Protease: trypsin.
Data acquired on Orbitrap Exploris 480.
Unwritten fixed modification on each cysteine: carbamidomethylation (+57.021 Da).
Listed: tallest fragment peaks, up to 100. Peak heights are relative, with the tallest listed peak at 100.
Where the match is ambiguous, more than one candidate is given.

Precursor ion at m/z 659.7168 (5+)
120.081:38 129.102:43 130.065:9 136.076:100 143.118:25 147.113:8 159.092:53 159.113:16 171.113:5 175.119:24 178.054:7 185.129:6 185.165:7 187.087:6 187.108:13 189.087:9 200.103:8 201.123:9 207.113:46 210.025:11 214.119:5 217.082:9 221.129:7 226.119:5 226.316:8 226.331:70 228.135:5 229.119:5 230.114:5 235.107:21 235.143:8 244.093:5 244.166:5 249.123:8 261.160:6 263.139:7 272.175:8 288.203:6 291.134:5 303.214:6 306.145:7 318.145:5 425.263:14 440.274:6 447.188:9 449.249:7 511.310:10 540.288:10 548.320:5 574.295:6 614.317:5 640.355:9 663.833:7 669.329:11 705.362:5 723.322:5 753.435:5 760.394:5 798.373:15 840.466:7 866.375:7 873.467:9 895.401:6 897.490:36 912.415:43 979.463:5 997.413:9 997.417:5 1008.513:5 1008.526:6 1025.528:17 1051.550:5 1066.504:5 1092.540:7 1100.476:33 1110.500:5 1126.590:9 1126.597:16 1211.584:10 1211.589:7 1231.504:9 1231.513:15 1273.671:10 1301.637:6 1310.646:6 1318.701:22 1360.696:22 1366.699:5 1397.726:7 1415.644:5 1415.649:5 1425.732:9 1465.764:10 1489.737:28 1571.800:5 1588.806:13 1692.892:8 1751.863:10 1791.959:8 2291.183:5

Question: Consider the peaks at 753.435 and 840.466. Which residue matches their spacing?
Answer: The gap comes to 87.031. The residue that fits is serine (S), residue mass 87.032.

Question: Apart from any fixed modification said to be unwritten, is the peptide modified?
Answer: No.

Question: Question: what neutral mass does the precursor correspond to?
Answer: Mass (neutral) 3293.548 Da, computed as (m/z − 1.00728) × 5.

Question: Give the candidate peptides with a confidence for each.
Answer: AYAANSHQEQMLAQYVESFTQGSIEAHKR
ID confidence: 0.99

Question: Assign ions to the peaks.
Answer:
120.081 → F immonium
136.076 → Y immonium
175.119 → y1
207.113 → a2
235.107 → b2
303.214 → y2
306.145 → b3
440.274 → y3
449.249 → y8++
511.310 → y4
640.355 → y5
753.435 → y6
840.466 → y7
897.490 → y8
1008.526 → y9-NH3
1100.476 → b10
1126.597 → y10
1231.513 → b11
1273.671 → y11
1360.696 → y12
1415.644 → b13
1489.737 → y13
1588.806 → y14
1751.863 → y15
Another precursor seems to contribute: GIWHNDNKTFLVWINEEDHLR, 4+, precursor 659.83. Ions: b2 171.113, y2 288.203, y3 425.263, y4 540.288, y5 669.329, b6 723.322, y6 798.373, y7 912.415, b9 1066.504, y9 1211.584, y10 1310.646, b12 1425.732